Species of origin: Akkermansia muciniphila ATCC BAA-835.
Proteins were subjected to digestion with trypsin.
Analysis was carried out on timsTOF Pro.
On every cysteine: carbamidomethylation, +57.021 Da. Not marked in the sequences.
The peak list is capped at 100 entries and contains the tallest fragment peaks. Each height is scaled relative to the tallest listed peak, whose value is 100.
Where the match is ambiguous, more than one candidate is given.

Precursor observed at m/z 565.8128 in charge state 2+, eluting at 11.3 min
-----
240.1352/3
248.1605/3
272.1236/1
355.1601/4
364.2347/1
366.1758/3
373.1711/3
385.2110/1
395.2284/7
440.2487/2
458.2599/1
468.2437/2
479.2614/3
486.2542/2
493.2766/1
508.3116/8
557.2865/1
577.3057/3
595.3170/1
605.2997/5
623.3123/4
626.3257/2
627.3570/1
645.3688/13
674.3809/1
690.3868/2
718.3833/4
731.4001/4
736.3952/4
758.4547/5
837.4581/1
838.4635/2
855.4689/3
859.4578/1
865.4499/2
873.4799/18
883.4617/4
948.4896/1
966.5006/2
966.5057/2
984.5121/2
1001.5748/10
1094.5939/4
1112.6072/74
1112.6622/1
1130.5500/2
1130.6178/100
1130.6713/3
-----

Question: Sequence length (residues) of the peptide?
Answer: The peptide is 9 residues long.

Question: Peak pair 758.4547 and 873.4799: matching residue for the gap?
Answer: The separation is 115.0252, consistent with aspartate (D) at residue mass 115.0269.

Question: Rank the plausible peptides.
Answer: EKDIHLFTK
Assignment confidence: near certain, 99%
Other possibilities: none

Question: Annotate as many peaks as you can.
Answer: 248.1605 y(2) | 395.2284 y(3) | 508.3116 y(4) | 645.3688 y(5) | 758.4547 y(6) | 873.4799 y(7) | 1001.5748 y(8) | 373.1711 b(3) | 486.2542 b(4) | 623.3123 b(5) | 736.3952 b(6) | 883.4617 b(7) | 984.5121 b(8) | 627.3570 y(5)-H2O | 855.4689 y(7)-H2O | 240.1352 b(2)-H2O | 355.1601 b(3)-H2O | 468.2437 b(4)-H2O | 605.2997 b(5)-H2O | 718.3833 b(6)-H2O | 865.4499 b(7)-H2O | 966.5057 b(8)-H2O | 458.2599 a(4) | 595.3170 a(5) | 1130.6178 p | 364.2347 int. IHL | 366.1758 int. DIH | 479.2614 int. DIHL

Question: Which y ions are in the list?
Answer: y2, y3, y4, y5, y6, y7 and y8.